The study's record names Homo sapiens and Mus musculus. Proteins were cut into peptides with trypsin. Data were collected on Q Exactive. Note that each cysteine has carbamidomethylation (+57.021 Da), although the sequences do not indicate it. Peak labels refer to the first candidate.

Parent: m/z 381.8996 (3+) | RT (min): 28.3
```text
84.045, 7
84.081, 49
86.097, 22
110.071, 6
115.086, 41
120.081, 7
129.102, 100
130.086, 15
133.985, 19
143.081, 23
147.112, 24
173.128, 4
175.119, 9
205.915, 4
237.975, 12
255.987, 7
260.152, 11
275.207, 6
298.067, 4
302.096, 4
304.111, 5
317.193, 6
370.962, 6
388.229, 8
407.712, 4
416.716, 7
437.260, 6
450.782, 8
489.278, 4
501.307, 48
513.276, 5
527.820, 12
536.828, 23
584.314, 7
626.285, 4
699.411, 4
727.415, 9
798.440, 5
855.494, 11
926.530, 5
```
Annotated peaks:
147.112 y1
275.207 y2
450.782 y7++
501.307 y8++
536.828 y9++
143.081 b2
129.102 y1-H2O
130.086 y1-NH3
527.820 y9-H2O++
115.086 a2
513.276 int(VREQ)
84.045 Imm-E-H2O
84.081 Imm-K-NH3
86.097 Imm-L/I
Ranked matches:
* AATVREQLKK | 99%
PTMs: none; Precursor mass error: -0.2 ppm; Bond coverage: 5 of 9; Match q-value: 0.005; From protein: Probable ATP-dependent RNA helicase DHX35 (DHX35, Q9H5Z1); Position in protein: 578-587; Observed mass: 1142.677 Da; Stretches of unproven order: V4-L8